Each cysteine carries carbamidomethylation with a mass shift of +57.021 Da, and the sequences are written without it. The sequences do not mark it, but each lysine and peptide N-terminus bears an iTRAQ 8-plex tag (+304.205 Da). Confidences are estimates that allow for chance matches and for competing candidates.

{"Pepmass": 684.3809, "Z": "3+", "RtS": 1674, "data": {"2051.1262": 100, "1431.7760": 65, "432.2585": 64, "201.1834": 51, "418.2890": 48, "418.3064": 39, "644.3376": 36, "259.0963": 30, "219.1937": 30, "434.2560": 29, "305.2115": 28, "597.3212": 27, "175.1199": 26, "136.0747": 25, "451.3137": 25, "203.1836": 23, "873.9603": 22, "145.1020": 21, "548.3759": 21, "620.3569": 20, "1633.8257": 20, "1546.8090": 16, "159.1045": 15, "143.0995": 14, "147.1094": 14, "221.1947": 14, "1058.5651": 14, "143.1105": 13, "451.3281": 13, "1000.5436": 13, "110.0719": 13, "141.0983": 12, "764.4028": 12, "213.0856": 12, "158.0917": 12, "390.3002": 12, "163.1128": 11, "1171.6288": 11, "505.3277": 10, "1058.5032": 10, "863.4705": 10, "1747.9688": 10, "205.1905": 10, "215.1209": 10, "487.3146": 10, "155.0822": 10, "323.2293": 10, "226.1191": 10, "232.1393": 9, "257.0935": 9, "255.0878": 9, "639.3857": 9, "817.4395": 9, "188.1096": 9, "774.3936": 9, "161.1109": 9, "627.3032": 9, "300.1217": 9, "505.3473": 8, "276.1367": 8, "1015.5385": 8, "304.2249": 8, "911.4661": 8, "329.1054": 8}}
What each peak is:
| m/z | ion |
|---|---|
| 158.09 | y1-17 |
| 175.12 | y1 |
| 232.14 | y2 |
| 300.12 | PDS internal |
| 305.21 | tag ion |
| 390.30 | a1 |
| 418.29 | b1 |
| 432.26 | y4 |
| 487.31 | b2-18 |
| 505.33 | b2 |
| 620.36 | b3 |
| 627.30 | y6-17 |
| 644.34 | y6 |
| 764.40 | b5 |
| 863.47 | b6 |
| 911.47 | y8-17 |
| 1171.63 | y10-17 |
| 1431.78 | y13 |
| 1546.81 | y14 |
| 1633.83 | y15 |
| 2051.13 | precursor |
Top hit: LSN(deam)GSVLFQRPDSLGR (confidence 99%)
Mods: deamidation on N3; Chemical formula: C82[13C]7H147N26[15N]O28; Theoretical neutral mass: 2050.1114 Da; Cleavages seen: 9 of 15; Residues whose order the peaks leave open: G4-S5, L7-R10, P11-D12, S13-L14

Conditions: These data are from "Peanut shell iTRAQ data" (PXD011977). The specimen is from Arachis hypogaea. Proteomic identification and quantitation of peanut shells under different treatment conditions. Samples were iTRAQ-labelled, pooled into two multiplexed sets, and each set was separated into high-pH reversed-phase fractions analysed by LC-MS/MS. Sample conditions: run type: fraction series; material: shell; extract: high-pH reversed-phase peptide fraction; itraq channels: mixed treatment conditions. Cleaved with trypsin. Recorded on TripleTOF 5600.